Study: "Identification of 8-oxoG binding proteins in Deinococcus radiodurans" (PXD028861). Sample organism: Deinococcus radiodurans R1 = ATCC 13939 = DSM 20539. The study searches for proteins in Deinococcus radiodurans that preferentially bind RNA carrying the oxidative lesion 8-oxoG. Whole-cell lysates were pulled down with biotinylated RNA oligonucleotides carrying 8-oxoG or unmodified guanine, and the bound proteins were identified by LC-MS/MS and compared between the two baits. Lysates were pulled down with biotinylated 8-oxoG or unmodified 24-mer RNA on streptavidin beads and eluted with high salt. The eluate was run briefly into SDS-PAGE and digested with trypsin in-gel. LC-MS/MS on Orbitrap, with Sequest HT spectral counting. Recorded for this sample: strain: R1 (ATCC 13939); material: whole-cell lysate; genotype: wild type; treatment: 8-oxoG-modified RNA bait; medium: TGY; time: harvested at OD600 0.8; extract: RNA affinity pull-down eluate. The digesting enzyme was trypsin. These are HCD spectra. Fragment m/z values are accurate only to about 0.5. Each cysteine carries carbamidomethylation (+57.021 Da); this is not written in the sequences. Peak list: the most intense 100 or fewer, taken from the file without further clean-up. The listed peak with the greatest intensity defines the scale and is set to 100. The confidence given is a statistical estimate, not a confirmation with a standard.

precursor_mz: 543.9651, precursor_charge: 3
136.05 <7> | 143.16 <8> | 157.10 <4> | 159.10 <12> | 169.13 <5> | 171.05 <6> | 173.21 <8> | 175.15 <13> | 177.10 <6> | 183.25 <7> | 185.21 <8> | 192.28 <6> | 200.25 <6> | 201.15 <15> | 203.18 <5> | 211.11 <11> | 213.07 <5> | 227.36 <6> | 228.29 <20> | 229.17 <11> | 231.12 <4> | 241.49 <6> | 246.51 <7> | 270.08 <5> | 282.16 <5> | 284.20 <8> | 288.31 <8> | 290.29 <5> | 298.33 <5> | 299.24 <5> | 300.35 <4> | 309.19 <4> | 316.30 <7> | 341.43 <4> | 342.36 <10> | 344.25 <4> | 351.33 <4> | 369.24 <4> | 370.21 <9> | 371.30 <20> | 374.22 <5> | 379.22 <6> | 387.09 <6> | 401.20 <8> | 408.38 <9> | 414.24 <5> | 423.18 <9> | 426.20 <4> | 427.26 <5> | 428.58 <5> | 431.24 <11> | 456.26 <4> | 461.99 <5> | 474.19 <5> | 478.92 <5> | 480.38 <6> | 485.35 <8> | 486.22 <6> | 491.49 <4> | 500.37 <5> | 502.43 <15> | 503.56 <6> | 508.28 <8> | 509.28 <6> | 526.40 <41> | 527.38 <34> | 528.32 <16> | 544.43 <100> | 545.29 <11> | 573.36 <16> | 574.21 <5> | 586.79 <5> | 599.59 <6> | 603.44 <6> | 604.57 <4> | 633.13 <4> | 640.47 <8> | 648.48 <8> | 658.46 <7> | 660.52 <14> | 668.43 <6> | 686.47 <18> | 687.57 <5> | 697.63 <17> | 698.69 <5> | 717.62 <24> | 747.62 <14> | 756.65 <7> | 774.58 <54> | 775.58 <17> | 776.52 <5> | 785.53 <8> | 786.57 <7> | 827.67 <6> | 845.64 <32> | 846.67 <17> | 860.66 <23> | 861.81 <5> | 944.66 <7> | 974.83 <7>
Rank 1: SAVEEGIVAGGGTTLLR
Est. probability: 99%
Runners-up: n/a
Mods: none
Theoretical neutral mass: 1628.8733 Da
Protein match: Chaperonin GroEL (groEL, Q9RWQ9)
Organism: Deinococcus radiodurans
Neutral mass: 1628.873 Da
Stretches of unproven order: S1-A2, V3-G6, T14-L15
Fragment ions: 159.10 b2, 175.15 y1, 288.31 y2, 369.24 b4-H2O, 502.43 y4, 503.56 y4 13C, 573.36 b6, 574.21 b6 13C, 603.44 y5, 658.46 a7, 660.52 y6, 668.43 b7-H2O, 686.47 b7, 687.57 b7 13C, 717.62 y7, 774.58 y8, 775.58 y8 13C, 785.53 b8, 845.64 y9, 846.67 y9 13C, 944.66 y10